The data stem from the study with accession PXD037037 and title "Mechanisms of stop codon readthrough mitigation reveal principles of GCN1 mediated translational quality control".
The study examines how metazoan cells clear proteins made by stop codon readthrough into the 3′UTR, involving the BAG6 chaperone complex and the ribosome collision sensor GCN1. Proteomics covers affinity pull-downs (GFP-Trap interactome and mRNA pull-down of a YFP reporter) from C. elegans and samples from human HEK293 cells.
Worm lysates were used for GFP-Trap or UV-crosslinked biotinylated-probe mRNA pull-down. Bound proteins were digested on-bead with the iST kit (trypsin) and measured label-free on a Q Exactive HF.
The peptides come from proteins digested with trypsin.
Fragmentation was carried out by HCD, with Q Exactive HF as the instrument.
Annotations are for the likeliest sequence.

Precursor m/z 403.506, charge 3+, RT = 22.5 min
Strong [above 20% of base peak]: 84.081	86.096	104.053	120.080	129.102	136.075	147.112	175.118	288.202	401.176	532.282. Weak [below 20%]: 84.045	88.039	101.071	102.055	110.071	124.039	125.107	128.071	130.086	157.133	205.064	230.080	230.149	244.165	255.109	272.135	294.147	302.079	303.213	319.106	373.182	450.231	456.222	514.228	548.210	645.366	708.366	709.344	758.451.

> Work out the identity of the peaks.
E-H2O immonium at 84.045 | K-NH3 immonium at 84.081 | a1 at 88.039 | E immonium at 102.055 | M immonium at 104.053 | F immonium at 120.080 | y1-H2O at 129.102 | y1-NH3 at 130.086 | Y immonium at 136.075 | y1 at 147.112 | y2-CH4SO at 230.149 | b2-NH3 at 255.109 | b2 at 272.135 | y2 at 294.147 | a3 at 373.182 | b3 at 401.176 | y4-CH4SO at 450.231 | y4 at 514.228 | b4 at 548.210

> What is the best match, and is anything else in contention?
DREM[Oxidation]FGYM[Oxidation]K (99%)

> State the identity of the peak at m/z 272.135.
The signal at m/z 272.135 corresponds to b2, namely the first 2 residues (DR), charge 1+.

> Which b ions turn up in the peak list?
b2, b3 and b4.